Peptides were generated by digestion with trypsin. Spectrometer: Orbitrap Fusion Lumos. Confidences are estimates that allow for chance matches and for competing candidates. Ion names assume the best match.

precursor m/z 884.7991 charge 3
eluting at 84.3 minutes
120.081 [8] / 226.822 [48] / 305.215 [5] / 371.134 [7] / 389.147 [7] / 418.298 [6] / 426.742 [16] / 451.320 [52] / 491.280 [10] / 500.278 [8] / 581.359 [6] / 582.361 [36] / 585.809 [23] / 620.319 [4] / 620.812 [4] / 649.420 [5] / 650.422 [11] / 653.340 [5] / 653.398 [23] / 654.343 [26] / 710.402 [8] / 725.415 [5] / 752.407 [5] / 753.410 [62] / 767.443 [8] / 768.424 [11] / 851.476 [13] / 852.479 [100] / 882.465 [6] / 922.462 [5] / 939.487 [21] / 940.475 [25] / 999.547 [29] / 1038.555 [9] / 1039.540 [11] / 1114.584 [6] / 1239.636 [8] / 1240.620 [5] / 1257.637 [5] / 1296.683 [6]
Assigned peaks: 852.479 b5, 753.410 b4, 451.320 y1, 582.361 y2, 999.547 b6, 654.343 b3, 940.475 y6, 653.398 y3, 768.424 y4, 1039.540 y7, 491.280 b2, 120.081 immonium F, 1296.683 y10, 1240.620 b9-17, 1257.637 b9, 922.462 y6-18, 305.215 whole tag, 725.415 a4
Putative IDs:
#1 [+304.2071]-ADYVVFNGSVGSLVGDN[+0.9840]AMK[+304.2071] | 65%